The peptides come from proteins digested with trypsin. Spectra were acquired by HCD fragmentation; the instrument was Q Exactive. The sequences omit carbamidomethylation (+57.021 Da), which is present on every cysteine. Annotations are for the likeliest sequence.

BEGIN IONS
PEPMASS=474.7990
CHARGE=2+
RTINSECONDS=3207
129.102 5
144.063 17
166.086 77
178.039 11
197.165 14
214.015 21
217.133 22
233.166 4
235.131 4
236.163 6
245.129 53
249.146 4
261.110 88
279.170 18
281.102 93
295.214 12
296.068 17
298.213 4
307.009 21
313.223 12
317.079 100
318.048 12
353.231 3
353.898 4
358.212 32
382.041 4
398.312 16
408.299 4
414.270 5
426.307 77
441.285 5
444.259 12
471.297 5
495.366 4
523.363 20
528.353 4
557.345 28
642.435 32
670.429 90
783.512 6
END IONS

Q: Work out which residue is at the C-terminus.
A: Phenylalanine, symbol F.

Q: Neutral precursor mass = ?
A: The expression (m/z − 1.00728) × 2 evaluates to 947.583 Da.

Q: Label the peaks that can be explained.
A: y1 +F (166.086) | y2 +I (279.170) | b3 +KAL (313.223) | b4 +I (426.307) | b5 +P (523.363) | b6 +F (670.429) | b7 +I (783.512) | b3-18 (295.214) | b4-18 (408.299) | a4 (398.312) | a5 (495.366) | a6 (642.435) | internal ALI (298.213) | internal IPF (358.212) | internal LIPF (471.297)

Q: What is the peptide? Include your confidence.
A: KALIPFIF 0.99

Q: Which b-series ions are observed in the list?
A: b3, b4, b5, b6 and b7.

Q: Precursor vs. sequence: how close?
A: The calculated m/z comes out at 474.7995, for an error of -1.0 ppm.

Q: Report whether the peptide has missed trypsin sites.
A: missed=1; after K1.

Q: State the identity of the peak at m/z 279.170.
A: The peak at m/z 279.170 belongs to y2, i.e. the last 2 residues (IF), charge 1+.